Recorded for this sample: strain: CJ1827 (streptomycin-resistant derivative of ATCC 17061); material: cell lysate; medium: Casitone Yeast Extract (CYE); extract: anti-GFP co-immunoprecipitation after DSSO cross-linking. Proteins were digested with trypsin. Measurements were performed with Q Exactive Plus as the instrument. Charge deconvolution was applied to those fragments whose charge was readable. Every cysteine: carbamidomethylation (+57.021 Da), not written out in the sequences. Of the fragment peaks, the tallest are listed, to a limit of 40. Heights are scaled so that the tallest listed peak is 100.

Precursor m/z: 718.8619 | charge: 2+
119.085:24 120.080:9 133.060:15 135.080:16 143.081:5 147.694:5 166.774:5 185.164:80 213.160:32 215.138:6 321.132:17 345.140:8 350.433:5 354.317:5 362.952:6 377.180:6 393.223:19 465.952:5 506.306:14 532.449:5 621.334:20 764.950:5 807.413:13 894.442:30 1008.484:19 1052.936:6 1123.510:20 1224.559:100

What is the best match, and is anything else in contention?
LVTDNSWDIAFR (prob. 99%)

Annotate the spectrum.
120.080 (F immonium) | 185.164 (a2) | 213.160 (b2) | 393.223 (y3) | 506.306 (y4) | 621.334 (y5) | 807.413 (y6) | 894.442 (y7) | 1008.484 (y8) | 1123.510 (y9) | 1224.559 (y10)